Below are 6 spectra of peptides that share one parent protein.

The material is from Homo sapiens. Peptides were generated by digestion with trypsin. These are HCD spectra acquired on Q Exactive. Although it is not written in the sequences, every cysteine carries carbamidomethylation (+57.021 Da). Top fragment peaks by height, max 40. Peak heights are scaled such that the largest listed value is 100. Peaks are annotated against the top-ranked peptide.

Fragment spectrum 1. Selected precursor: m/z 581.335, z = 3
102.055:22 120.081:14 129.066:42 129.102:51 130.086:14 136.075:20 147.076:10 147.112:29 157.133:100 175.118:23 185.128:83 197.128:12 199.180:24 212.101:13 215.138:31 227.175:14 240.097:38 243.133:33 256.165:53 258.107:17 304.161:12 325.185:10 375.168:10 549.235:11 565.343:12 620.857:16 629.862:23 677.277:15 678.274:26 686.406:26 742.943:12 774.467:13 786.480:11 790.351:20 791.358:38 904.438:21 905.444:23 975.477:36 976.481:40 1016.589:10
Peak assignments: 147.112 = y1 | 774.467 = y6 | 1016.589 = y8 | 565.343 = y9(2+) | 629.862 = y10(2+) | 686.406 = y11(2+) | 742.943 = y12(2+) | 258.107 = b2 | 129.102 = y1-H2O | 130.086 = y1-NH3 | 620.857 = y10-H2O(2+) | 240.097 = b2-H2O | 102.055 = a1
Possible sequences:
  EQIIELELKEEIKK (99%)

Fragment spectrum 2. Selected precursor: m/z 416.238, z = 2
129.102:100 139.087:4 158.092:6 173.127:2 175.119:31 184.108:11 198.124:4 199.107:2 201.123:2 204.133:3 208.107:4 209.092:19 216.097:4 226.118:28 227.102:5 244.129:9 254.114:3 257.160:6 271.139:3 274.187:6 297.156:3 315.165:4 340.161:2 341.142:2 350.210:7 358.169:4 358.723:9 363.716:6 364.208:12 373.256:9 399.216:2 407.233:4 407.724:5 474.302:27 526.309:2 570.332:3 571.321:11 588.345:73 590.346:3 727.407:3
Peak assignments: 175.119 = y1 | 274.187 = y2 | 373.256 = y3 | 474.302 = y4 | 588.345 = y5 | 358.723 = y6(2+) | 244.129 = b2 | 358.169 = b3 | 158.092 = y1-NH3 | 257.160 = y2-NH3 | 570.332 = y5-H2O | 571.321 = y5-NH3 | 350.210 = y6-NH3(2+) | 226.118 = b2-H2O | 227.102 = b2-NH3 | 340.161 = b3-H2O | 341.142 = b3-NH3 | 407.233 = prec-H2O(2+) | 407.724 = prec-NH3(2+) | 173.127 = internal TV-CO | 201.123 = internal TV | 216.097 = internal NT | 297.156 = internal NTV-H2O | 315.165 = internal NTV
Possible sequences:
  DKNTVVR (99%)

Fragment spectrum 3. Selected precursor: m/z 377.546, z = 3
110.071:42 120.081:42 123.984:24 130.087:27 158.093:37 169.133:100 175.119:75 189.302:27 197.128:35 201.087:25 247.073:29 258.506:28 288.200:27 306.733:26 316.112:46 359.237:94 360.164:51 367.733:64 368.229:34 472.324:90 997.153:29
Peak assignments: 175.119 = y1 | 288.200 = y2 | 359.237 = y3 | 472.324 = y4 | 360.164 = b3 | 158.093 = y1-NH3 | 316.112 = internal DEA
Possible sequences:
  LMDEAVLALR (99%)

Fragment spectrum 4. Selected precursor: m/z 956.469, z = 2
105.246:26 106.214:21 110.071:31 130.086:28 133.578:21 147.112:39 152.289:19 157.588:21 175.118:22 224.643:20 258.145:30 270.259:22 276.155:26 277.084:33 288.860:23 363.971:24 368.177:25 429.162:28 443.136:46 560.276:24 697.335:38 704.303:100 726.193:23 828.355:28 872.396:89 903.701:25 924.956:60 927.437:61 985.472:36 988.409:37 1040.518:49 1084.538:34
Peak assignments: 147.112 = y1 | 276.155 = y2 | 704.303 = y6 | 872.396 = y8 | 985.472 = y9 | 1084.538 = y10 | 560.276 = b5 | 697.335 = b6 | 828.355 = b7 | 927.437 = b8 | 1040.518 = b9 | 130.086 = y1-NH3 | 258.145 = y2-H2O | 277.084 = internal M(ox)E | 429.162 = internal PDTD | 110.071 = imm(H)
Possible sequences:
  GLM(ox)ELHMVLPAPDTDEK (90%)

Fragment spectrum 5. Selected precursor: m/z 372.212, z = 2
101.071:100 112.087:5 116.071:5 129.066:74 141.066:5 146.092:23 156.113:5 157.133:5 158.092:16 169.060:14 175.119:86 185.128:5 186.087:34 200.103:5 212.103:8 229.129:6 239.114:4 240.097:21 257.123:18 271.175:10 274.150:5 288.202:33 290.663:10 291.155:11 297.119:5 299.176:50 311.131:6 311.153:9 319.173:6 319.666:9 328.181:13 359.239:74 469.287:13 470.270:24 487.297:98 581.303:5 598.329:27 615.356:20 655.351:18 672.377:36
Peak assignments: 175.119 = y1 | 288.202 = y2 | 359.239 = y3 | 487.297 = y4 | 615.356 = y5 | 672.377 = y6 | 129.066 = b2 | 257.123 = b3 | 158.092 = y1-NH3 | 271.175 = y2-NH3 | 469.287 = y4-H2O | 470.270 = y4-NH3 | 598.329 = y5-NH3 | 655.351 = y6-NH3 | 328.181 = y6-NH3(2+) | 239.114 = b3-H2O | 240.097 = b3-NH3 | 101.071 = a2 | 229.129 = a3 | 157.133 = internal AL-CO | 185.128 = internal AL | 186.087 = internal GQ | 200.103 = internal QA | 112.087 = imm(R-NH3)
Possible sequences:
  AGQQALR (99%)

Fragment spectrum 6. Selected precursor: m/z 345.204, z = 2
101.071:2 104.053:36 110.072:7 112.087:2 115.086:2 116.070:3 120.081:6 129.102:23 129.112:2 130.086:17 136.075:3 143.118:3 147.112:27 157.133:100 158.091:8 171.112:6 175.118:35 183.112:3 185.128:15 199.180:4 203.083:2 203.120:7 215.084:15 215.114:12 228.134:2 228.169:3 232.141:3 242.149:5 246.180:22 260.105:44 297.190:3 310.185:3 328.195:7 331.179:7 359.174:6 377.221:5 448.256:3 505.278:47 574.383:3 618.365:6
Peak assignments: 147.112 = y1 | 246.180 = y2 | 377.221 = y3 | 448.256 = y4 | 505.278 = y5 | 618.365 = y6 | 185.128 = b2 | 242.149 = b3 | 129.102 = y1-H2O | 130.086 = y1-NH3 | 228.169 = y2-H2O | 157.133 = a2 | 143.118 = internal LG-CO | 171.112 = internal LG | 203.083 = internal AM | 260.105 = internal GAM | 359.174 = internal GAMV | 104.053 = imm(M)
Possible sequences:
  ALGAMVK (99%)

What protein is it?
Stalled ribosome sensor GCN1 (GCN1, Q92616).